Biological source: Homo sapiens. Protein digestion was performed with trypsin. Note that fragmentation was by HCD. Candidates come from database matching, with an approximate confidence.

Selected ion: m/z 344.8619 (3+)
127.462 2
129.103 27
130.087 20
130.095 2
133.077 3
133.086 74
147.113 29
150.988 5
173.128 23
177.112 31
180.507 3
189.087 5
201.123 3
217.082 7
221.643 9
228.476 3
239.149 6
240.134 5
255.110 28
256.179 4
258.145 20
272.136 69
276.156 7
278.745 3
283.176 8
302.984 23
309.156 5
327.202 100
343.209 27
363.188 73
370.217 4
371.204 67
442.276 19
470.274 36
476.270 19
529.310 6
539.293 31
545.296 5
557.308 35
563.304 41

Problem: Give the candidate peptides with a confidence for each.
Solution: DRVVSLSEK 0.99

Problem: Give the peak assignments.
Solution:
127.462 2 none
129.103 27 y1-H2O+
130.087 20 y1-NH3+
130.095 2 none
133.077 3 none
133.086 74 none
147.113 29 y1+
150.988 5 none
173.128 23 int. SL-CO
177.112 31 none
180.507 3 none
189.087 5 int. SE-CO
201.123 3 int. SL
217.082 7 int. SE
221.643 9 none
228.476 3 none
239.149 6 none
240.134 5 none
255.110 28 b2-NH3+
256.179 4 int. RV
258.145 20 y2-H2O+
272.136 69 b2+
276.156 7 y2+
278.745 3 none
283.176 8 none
302.984 23 none
309.156 5 none
327.202 100 none
343.209 27 a3+
363.188 73 y3+
370.217 4 none
371.204 67 b3+
442.276 19 a4+
470.274 36 b4+
476.270 19 y4+
529.310 6 a5+
539.293 31 b5-H2O+
545.296 5 y5-H2O+
557.308 35 b5+
563.304 41 y5+

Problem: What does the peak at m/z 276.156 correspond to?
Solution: m/z: 276.156 | Ion: y2+ | Description: the last 2 residues (EK), charge 1+

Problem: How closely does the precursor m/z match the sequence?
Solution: Theoretical m/z = 344.8610, thus error = +2.7 ppm.

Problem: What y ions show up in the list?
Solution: y1, y2, y3, y4 and y5.